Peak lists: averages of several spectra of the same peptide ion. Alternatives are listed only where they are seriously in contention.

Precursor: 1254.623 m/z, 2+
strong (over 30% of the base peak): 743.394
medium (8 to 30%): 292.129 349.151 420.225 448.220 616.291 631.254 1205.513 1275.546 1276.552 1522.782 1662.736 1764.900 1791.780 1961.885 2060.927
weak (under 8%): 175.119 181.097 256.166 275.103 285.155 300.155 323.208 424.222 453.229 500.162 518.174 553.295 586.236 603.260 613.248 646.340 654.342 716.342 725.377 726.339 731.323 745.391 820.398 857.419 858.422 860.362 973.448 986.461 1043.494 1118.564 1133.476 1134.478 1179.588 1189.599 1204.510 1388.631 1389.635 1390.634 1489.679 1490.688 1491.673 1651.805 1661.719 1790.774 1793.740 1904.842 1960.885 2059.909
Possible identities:
1) ADESDLILEGYIAFLDPPKETTA - 0.99
Bonds covered: 11 of 22 | Species: Escherichia coli
Labelled peaks: 646.340 is y6; 743.394 is y7; 858.422 is y8; 1118.564 is y10; 1189.599 is y11; 1522.782 is y14; 1651.805 is y15; 1764.900 is y16; 518.174 is b5; 631.254 is b6; 857.419 is b8; 986.461 is b9; 1043.494 is b10; 1390.634 is b13; 725.377 is y7-H2O; 500.162 is b5-H2O; 613.248 is b6-H2O; 726.339 is b7-H2O; 603.260 is a6; 300.155 is internal-LEG; 323.208 is internal-PPK; 553.295 is internal-PPKET; 654.342 is internal-PPKETT

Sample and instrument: The specimen is from Escherichia coli. MS2 fragmentation method: HCD.